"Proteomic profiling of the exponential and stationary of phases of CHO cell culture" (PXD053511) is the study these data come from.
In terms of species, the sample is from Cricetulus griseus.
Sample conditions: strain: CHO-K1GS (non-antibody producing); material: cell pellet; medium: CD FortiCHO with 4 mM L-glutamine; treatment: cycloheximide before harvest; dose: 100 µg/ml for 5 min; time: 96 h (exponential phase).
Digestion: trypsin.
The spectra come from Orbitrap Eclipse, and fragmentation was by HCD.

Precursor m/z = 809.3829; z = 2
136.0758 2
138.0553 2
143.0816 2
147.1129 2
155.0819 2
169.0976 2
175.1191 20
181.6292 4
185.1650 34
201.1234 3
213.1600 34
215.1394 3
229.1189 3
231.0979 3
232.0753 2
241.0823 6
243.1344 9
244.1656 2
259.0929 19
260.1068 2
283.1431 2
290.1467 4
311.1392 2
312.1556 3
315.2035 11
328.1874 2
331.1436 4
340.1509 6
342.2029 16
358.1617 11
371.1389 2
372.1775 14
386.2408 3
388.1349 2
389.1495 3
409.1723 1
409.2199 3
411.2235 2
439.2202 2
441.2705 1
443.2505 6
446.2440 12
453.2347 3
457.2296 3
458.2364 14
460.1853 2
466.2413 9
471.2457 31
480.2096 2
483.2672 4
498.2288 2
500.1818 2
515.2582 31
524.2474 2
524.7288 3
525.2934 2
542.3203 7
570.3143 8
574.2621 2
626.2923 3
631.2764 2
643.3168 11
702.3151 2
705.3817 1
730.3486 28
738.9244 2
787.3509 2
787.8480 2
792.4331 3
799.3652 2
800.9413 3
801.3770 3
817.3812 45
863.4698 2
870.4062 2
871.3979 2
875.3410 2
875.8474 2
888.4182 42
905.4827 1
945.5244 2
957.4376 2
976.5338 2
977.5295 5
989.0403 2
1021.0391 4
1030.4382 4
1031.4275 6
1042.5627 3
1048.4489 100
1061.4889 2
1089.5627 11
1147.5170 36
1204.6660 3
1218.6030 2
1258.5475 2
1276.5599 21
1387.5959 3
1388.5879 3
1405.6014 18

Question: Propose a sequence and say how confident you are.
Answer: VLEEVC(cam)ASSQGPADR (confident, 99%)

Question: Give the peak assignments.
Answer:
175.12	y1
290.15	y2
458.24	y4
515.26	y5
643.32	y6
817.38	y8
1048.45	y10
524.73	y10++
1147.52	y11
574.26	y11++
1276.56	y12
1405.60	y13
213.16	b2
342.20	b3
471.25	b4
570.31	b5
730.35	b6
801.38	b7
888.42	b8
498.23	y5-NH3
626.29	y6-NH3
799.37	y8-H2O
871.40	y9-NH3
1030.44	y10-H2O
1031.43	y10-NH3
1258.55	y12-H2O
1387.60	y13-H2O
1388.59	y13-NH3
453.23	b4-H2O
870.41	b8-H2O
957.44	b9-H2O
185.17	a2
443.25	a4
542.32	a5
155.08	GP internal
169.10	PA internal
201.12	EV-CO internal
215.14	LE-CO internal
229.12	EV internal
231.10	EE-CO internal
232.08	C(cam)A internal
241.08	EE-H2O internal
243.13	LE internal
259.09	EE internal
260.11	VC(cam) internal
283.14	QGP internal
331.14	VC(cam)A internal
340.15	EEV-H2O internal
358.16	EEV internal
371.14	EVC(cam)-H2O internal
372.18	LEE internal
389.15	EVC(cam) internal
460.19	EVC(cam)A internal
Another precursor seems to contribute: AAEEEPSTSTAVPMAK/2 at m/z 809.88, with b2 143.08, y1 147.11, y4 446.24, y9 905.48, y11 1089.56, y12 1218.60